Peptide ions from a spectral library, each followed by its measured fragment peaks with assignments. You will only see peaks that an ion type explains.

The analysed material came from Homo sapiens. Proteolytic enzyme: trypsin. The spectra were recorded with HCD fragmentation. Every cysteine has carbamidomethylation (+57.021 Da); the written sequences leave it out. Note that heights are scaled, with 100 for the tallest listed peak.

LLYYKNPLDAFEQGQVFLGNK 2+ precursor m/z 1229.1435
• mz=120.081 int=28 <immonium F>
• mz=129.102 int=62 <y1-H2O>
• mz=136.076 int=36 <immonium Y>
• mz=199.180 int=18 <a2>
• mz=219.149 int=42 <int. VF-CO>
• mz=227.175 int=43 <b2>
• mz=247.144 int=59 <int. VF>
• mz=261.155 int=15 <y2>
• mz=292.165 int=44 <int. YK>
• mz=318.177 int=51 <y3>
• mz=360.226 int=16 <int. VFL>
• mz=390.238 int=73 <b3>
• mz=431.262 int=48 <y4>
• mz=440.214 int=14 <int. LYY>
• mz=455.229 int=15 <int. YYK>
• mz=525.308 int=22 <a4>
• mz=553.304 int=23 <b4>
• mz=569.269 int=16 <int. YYKN>
• mz=578.331 int=59 <y5>
• mz=677.394 int=26 <y6>
• mz=681.400 int=19 <b5>
• mz=777.429 int=32 <b6-H2O>
• mz=778.419 int=30 <b6-NH3>
• mz=795.438 int=100 <b6>
• mz=862.477 int=27 <y8>
• mz=880.439 int=45 <y16-NH3^2>
• mz=990.534 int=26 <y9>
• mz=1119.574 int=21 <y10>
• mz=1266.647 int=25 <y11>
• mz=1337.679 int=57 <y12>
• mz=1452.709 int=23 <y13>
• mz=1662.849 int=96 <y15>
• mz=1758.867 int=45 <y16-H2O>
• mz=1759.865 int=83 <y16-NH3>
• mz=1776.893 int=42 <y16>
• mz=1777.902 int=59 <y16+i>
Estimated confidence: near certain, 99%

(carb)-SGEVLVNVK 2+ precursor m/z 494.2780
• mz=129.102 int=6 <y1-H2O>
• mz=130.086 int=4 <y1-NH3>
• mz=131.045 int=13 <b1>
• mz=147.112 int=15 <y1>
• mz=170.055 int=21 <b2-H2O>
• mz=185.165 int=12 <int. VL-CO>
• mz=186.123 int=4 <int. VN-CO>
• mz=187.071 int=29 <int. GE>
• mz=188.067 int=5 <b2>
• mz=201.123 int=4 <int. EV-CO>
• mz=213.160 int=5 <int. VL>
• mz=214.118 int=14 <int. VN>
• mz=229.118 int=4 <int. EV>
• mz=246.180 int=14 <y2>
• mz=286.139 int=10 <int. GEV>
• mz=289.111 int=3 <a3>
• mz=313.185 int=3 <int. VNV>
• mz=317.108 int=41 <b3>
• mz=327.202 int=19 <int. LVN>
• mz=343.195 int=6 <y3-NH3>
• mz=360.223 int=50 <y3>
• mz=416.176 int=13 <b4>
• mz=426.270 int=13 <int. VLVN>
• mz=459.291 int=56 <y4>
• mz=572.376 int=100 <y5>
• mz=671.443 int=84 <y6>
• mz=857.509 int=42 <y8>
Estimated confidence: near certain, 99%